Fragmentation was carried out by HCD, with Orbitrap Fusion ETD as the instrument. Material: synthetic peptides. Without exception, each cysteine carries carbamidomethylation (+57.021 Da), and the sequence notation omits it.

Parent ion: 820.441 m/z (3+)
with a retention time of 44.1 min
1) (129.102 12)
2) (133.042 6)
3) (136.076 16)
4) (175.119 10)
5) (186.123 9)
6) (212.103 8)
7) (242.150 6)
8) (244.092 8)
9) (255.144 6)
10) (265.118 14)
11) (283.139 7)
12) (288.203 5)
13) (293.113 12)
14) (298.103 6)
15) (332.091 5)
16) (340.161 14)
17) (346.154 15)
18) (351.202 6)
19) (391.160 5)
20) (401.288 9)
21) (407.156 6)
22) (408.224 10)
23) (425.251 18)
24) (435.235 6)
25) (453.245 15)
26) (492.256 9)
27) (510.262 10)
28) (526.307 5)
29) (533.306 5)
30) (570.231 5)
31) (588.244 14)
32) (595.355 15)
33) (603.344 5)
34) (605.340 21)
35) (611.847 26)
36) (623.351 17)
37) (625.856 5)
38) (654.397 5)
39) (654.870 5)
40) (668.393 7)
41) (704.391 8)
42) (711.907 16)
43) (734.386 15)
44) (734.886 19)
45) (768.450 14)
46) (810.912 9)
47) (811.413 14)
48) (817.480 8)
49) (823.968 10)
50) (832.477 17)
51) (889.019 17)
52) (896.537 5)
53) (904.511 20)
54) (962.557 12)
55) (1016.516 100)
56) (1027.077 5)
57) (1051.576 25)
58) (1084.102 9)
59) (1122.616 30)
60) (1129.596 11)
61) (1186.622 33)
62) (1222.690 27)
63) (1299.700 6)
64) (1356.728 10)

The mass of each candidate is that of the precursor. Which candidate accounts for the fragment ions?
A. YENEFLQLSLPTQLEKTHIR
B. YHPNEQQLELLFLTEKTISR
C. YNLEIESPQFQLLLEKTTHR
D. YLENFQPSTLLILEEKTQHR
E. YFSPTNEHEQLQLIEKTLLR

It's A: YENEFLQLSLPTQLEKTHIR. Matched fragment ions of the b and y series: 17 for A, 1 for B, 1 for C, 1 for D and 3 for E.

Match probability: 99%
Peaks accounted for: {"immonium Y": 136.076, "y1": 175.119, "y4-NH3^2+": 255.144, "a2": 265.118, "y2": 288.203, "b2": 293.113, "internal NEF": 391.160, "b3": 407.156, "y4": 526.307, "y10^2+": 611.847, "y5": 654.397, "y11^2+": 668.393, "y12^2+": 711.907, "y13^2+": 768.450, "y14-NH3^2+": 823.968, "y14^2+": 832.477, "y15^2+": 889.019, "y7": 896.537, "y16^2+": 962.557, "y17^2+": 1027.077, "y18^2+": 1084.102, "y10": 1222.690}